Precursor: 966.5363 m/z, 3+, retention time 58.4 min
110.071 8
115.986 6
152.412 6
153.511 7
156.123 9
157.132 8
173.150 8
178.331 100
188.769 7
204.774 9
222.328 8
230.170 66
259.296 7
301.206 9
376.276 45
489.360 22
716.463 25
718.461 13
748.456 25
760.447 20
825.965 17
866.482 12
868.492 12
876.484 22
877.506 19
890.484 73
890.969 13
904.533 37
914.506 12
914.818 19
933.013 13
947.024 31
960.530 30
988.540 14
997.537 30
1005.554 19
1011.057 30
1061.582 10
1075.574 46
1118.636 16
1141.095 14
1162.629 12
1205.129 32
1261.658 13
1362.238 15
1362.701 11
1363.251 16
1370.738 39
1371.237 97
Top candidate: [+229.1629]-AMK[+229.1629]DEEK[+229.1629]MELQEMQLK[+229.1629], tentative, 50%; else [+229.1629]-AMK[+229.1629]DEEK[+229.1629]MEIQEMQLK[+229.1629], tentative, 50%
The sequence fits with Ile and with Leu.
Matched peaks, assuming the first:
- 376.276: y1
- 489.360: y2
- 748.456: y4
- 877.506: y5
- 1005.554: y6
- 1118.636: y7
- 868.492: y10^2+
- 933.013: y11^2+
- 997.537: y12^2+
- 301.206: b1
- 904.533: b4
- 1162.629: b6
- 760.447: b7^2+
- 825.965: b8^2+
- 890.484: b9^2+
- 947.024: b10^2+
- 1011.057: b11^2+
- 1075.574: b12^2+
- 1141.095: b13^2+
- 1205.129: b14^2+
- 1261.658: b15^2+
- 988.540: y6-17
- 960.530: parent-18^3+
- 230.170: whole tag

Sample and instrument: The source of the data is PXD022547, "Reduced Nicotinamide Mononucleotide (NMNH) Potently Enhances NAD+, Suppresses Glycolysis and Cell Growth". The sample comes from Homo sapiens. Conditions of this sample: material: cultured cells. The digestion used trypsin. For these measurements the instrument was Orbitrap Fusion Lumos and fragmentation was done by HCD.